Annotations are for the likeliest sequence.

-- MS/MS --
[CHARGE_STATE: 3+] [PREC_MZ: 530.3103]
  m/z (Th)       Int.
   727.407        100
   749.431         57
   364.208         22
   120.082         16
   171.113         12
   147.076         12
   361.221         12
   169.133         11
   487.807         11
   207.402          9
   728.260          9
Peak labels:
| m/z | ion |
|---|---|
| 364.208 | y7 2+ |
| 727.407 | y7 |
| 749.431 | b7 |
Peptide: SLLHGQLIPTTGPVR
Probability: 0.60
Neutral mass: 1587.909 Da

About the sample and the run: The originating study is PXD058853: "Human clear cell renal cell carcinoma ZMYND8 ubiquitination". The sample is from Homo sapiens. Sample details: strain: HEK293T; material: cell lysate immunoprecipitate; genotype: overexpression of tagged ZMYND8, ubiquitin and SPOP. The digesting enzyme was trypsin. Source instrument: LTQ Orbitrap Elite. Processing: isotope clusters collapsed and converted to charge 1; other peaks left as measured.